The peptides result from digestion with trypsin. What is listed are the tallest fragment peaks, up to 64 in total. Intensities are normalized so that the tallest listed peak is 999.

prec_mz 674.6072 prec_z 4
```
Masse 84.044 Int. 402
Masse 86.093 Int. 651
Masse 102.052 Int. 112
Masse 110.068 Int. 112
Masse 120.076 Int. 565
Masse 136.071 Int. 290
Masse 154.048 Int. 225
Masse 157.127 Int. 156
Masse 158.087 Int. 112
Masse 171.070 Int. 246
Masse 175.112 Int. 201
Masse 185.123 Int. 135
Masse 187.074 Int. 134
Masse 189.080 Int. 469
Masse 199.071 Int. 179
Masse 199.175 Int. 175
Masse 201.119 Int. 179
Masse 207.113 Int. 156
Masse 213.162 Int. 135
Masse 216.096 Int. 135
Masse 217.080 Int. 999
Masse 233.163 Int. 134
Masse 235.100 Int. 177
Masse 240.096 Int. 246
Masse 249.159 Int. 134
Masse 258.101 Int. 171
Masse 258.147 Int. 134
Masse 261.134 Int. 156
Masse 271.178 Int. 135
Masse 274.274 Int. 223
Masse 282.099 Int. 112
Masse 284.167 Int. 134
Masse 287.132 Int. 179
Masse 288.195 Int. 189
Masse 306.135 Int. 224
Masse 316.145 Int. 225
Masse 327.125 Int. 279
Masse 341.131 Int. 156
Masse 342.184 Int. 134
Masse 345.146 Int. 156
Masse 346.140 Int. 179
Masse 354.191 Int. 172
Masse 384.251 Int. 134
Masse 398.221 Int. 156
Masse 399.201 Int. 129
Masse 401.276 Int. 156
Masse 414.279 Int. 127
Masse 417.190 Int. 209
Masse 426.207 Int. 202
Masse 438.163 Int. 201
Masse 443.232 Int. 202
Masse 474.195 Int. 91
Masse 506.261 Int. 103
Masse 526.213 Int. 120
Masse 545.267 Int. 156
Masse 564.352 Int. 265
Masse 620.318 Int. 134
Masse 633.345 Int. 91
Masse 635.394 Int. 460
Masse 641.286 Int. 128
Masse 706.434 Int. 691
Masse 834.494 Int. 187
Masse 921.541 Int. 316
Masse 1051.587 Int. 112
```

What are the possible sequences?
SEVTGANVLVAIFSEQESQAAYLLR
Match confidence: confident, 99%

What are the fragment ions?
{"84.044": "imm(E-H2O)", "102.052": "imm(E)", "158.087": "y1-NH3", "175.112": "y1", "189.080": "a2", "199.071": "b2-H2O", "217.080": "b2", "258.147": "internal VTG", "271.178": "y2-NH3", "287.132": "internal SQA", "288.195": "y2", "316.145": "b3", "327.125": "internal SEQ-H2O", "345.146": "internal SEQ", "384.251": "y3-NH3", "399.201": "b4-H2O", "401.276": "y3", "417.190": "b4", "545.267": "b6", "564.352": "y4", "635.394": "y5", "641.286": "b7-H2O", "706.434": "y6", "834.494": "y7", "921.541": "y8"}

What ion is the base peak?
The signal at m/z 217.080 corresponds to b2, namely the first 2 residues (SE), charge 1+.